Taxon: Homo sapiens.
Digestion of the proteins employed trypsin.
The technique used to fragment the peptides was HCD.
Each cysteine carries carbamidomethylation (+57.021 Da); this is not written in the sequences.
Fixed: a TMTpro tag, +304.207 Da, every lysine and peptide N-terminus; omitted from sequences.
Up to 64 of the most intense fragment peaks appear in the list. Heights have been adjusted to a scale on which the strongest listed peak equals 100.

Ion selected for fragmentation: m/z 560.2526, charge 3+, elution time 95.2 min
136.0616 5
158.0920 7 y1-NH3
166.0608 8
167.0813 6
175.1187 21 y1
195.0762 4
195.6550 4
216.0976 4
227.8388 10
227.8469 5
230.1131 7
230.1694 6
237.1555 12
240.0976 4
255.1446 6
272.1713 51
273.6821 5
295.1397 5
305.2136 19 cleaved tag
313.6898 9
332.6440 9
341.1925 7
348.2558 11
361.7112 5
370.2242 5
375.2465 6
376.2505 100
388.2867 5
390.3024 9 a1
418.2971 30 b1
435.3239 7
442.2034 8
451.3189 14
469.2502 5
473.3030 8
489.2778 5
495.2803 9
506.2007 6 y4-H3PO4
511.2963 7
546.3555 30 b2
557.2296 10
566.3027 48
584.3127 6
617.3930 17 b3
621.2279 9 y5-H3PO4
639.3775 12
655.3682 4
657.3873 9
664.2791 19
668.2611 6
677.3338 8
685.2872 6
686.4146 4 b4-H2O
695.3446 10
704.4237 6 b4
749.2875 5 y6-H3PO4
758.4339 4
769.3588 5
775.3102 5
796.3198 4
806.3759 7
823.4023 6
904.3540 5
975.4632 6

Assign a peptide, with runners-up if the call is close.
IQASQQDDS[Phospho]M[Oxidation]R
Conf.: secure
Next best: none

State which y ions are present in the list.
y1.

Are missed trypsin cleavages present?
None present.

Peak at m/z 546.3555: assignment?
m/z 546.3555 is b2: the first 2 residues (IQ), charge 1+.

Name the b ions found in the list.
b1, b2, b3 and b4.